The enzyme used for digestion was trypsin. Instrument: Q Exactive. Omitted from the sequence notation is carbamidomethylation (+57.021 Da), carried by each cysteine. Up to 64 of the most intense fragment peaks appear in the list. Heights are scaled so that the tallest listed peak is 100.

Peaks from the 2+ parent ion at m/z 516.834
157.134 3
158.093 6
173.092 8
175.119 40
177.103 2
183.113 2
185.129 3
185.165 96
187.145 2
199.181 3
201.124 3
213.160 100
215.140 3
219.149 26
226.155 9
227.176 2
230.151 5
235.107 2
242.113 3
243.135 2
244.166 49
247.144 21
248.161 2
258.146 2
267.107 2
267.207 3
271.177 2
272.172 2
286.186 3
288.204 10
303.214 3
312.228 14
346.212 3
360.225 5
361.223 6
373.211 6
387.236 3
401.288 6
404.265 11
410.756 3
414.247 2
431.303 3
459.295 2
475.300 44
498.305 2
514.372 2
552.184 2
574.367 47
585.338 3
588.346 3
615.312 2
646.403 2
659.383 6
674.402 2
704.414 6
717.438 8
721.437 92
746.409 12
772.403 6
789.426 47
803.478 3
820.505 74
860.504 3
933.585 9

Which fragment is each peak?
158.093 y1-NH3
173.092 int AT
175.119 y1
185.165 a2
213.160 b2
219.149 int VF-CO
230.151 int TK
247.144 int VF
286.186 y2-NH3
303.214 y2
312.228 b3
346.212 int VFV
361.223 y6++
387.236 y3-NH3
404.265 y3
410.756 y7++
431.303 a4
459.295 b4
475.300 y4
574.367 y5
704.414 y6-NH3
721.437 y6
803.478 y7-NH3
820.505 y7
933.585 y8

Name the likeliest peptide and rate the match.
VLVFVATKR (0.99)

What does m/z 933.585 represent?
m/z 933.585 is labelled y8, which refers to the last 8 residues (LVFVATKR), charge 1+.